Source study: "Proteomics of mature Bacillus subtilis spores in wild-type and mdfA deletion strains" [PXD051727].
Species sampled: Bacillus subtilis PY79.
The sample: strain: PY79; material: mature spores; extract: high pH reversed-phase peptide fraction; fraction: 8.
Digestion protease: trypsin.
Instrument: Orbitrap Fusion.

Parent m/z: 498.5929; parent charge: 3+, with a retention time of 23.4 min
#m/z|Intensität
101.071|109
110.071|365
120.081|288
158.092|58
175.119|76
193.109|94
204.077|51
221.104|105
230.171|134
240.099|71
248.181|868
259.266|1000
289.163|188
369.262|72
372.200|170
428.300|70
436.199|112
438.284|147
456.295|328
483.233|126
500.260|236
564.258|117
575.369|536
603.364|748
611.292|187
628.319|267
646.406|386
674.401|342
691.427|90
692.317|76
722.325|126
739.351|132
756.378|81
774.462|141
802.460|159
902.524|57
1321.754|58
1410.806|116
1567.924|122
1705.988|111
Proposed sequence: RLVSFAQQQM(ox)GGR
Conf.: 0.99
Modifications: oxidation on M10 | Molecular formula: C62H104N22O19S | Calculated mass: 1492.7569 Da | Precursor error: -0.0 ppm | Matched intensity: 55% | Cleavages seen: 9 of 12 | Taxon: Bacillus subtilis | Neutral mass: 1492.757 Da
Ions assigned:
101.071: imm. Q
120.081: imm. F
158.092: y1-NH3
175.119: y1
289.163: y3
369.262: b3
372.200: y4-CH4SO
428.300: a4
436.199: y4
438.284: b4-H2O
456.295: b4
500.260: y5-CH4SO
564.258: y5
575.369: a5
603.364: b5
628.319: y6-CH4SO
646.406: a6
674.401: b6
692.317: y6
756.378: y7-CH4SO
774.462: a7
802.460: b7